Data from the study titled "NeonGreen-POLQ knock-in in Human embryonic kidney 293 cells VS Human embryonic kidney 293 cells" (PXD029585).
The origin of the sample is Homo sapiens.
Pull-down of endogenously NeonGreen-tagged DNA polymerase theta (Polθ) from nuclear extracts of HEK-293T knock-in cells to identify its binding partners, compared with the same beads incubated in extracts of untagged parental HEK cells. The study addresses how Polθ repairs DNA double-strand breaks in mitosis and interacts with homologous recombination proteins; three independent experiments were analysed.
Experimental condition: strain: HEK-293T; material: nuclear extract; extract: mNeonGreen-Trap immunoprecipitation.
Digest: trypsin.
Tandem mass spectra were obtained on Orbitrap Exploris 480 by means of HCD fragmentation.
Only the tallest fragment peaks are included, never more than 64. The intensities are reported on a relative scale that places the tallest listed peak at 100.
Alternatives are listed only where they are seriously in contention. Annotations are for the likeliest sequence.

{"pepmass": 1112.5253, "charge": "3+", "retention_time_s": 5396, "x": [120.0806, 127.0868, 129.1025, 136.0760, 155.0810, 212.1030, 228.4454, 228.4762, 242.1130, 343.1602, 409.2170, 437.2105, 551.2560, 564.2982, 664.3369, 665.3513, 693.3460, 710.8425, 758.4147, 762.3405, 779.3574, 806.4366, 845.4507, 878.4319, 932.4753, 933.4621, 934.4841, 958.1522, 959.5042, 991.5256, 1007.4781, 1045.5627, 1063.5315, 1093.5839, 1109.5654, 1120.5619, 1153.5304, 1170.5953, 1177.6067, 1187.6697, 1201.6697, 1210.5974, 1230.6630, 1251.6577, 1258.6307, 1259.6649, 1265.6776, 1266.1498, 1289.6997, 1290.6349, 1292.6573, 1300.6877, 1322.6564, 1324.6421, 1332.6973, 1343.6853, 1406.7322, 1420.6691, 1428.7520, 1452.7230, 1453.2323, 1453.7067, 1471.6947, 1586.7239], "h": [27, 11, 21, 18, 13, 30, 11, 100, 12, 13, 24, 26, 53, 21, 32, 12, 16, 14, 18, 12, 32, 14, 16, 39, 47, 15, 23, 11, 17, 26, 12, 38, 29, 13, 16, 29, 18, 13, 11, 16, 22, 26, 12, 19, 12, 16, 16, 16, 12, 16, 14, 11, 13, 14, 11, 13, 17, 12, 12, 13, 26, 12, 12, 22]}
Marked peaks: 120.08 (Imm-F), 127.09 (a2), 129.10 (y1-H2O), 155.08 (b2), 242.11 (b3), 564.30 (y5), 693.35 (y6), 762.34 (b15²⁺), 806.44 (y7), 934.48 (y8), 1063.53 (y9), 1153.53 (b11), 1210.60 (y10), 1324.64 (y11), 1453.71 (y12-H2O), 1471.69 (y12), 1586.72 (y13)
ID: GPSEGFTSDKFPSEGLLDFNFEQLESQTTK 90%
Calculated monoisotopic mass: 3334.5517 Da; Intensity explained: 23%; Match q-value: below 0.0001; Protein: Zinc finger protein 106 (ZNF106, Q9H2Y7); Taxon: Homo sapiens; Precursor neutral mass: 3334.554 Da; Stretches of unproven order: G1-P2, E4-F11, P12-G15, S26-K30